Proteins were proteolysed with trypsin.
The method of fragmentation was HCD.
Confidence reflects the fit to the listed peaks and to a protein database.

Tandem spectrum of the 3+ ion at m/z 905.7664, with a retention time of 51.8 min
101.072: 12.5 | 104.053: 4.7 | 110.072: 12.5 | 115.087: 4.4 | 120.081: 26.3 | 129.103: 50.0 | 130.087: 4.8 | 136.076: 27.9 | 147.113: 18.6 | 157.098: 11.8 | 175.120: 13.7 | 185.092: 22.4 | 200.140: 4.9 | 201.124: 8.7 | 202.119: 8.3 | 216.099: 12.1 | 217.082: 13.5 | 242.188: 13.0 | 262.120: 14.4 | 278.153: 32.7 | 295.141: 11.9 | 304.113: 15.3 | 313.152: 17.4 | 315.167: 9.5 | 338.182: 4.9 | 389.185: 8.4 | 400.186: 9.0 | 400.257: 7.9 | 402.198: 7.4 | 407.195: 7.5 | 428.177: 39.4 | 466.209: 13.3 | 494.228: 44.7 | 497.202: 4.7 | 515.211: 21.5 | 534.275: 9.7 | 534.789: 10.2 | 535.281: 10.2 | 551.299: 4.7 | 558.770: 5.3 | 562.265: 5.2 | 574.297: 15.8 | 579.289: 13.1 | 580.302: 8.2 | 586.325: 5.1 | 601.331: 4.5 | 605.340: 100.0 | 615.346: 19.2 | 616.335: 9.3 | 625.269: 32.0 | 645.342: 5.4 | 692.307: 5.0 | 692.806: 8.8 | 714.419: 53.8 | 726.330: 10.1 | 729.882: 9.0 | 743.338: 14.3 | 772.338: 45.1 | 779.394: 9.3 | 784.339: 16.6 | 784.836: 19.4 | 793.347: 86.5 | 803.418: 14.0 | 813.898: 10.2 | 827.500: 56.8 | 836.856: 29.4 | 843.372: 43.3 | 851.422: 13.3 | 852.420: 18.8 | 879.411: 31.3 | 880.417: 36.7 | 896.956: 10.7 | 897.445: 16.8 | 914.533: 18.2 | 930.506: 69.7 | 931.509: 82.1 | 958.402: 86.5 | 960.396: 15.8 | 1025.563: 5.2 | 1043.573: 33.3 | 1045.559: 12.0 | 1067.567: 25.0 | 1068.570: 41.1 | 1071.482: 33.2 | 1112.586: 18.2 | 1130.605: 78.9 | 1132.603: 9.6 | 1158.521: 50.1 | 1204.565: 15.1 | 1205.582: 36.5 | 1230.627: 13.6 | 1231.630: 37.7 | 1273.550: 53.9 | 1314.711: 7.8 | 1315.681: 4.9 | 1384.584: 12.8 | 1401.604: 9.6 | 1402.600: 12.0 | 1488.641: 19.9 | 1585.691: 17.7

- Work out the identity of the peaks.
  147.113,y1 +K
278.153,y2 +M
407.195,y3 +E
494.228,y4 +S
625.269,y5 +M
772.338,y6 +F
843.372,y7 +A
958.402,y8 +D
1071.482,y9 +L
1158.521,y10 +S
1273.550,y11 +D
1401.604,y12 +Q
1488.641,y13 +S
1585.691,y14 +P
793.347,y14^2+
836.856,y15^2+ +S
242.188,b2 +LK
400.257,b4 +AS
615.346,b6 +SQ
714.419,b7 +V
827.500,b8 +L
914.533,b9 +S
1043.573,b10 +E
1130.605,b11 +S
779.394,b15^2+
129.103,y1-H2O
130.087,y1-NH3
389.185,y3-H2O
1384.584,y12-NH3
692.307,y12-H2O^2+
784.339,y14-H2O^2+
784.836,y14-NH3^2+
1025.563,b10-H2O
1112.586,b11-H2O
813.898,b16-H2O^2+
157.098,internal SP-CO
185.092,internal SP
200.140,internal KA
201.124,internal LS
216.099,internal SQ
217.082,internal SE
295.141,internal PSQ-H2O
304.113,internal SES
313.152,internal PSQ
315.167,internal SQV
400.186,internal SPSQ
402.198,internal SSQV
428.177,internal PSQD
515.211,internal PSQDS
101.072,immonium Q
104.053,immonium M
120.081,immonium F
1402.600,y12 13C

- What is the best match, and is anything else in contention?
  LKASSQVLSESPSQDSLDAFMSEMK
Confidence: 99%

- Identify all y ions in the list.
  y1, y2, y3, y4, y5, y6, y7, y8, y9, y10, y11, y12, y13, y14 and y15.

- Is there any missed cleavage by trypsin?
  Yes, 1: after K2.

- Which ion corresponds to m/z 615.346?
  The peak at m/z 615.346 is b6: the first 6 residues (LKASSQ), charge 1+.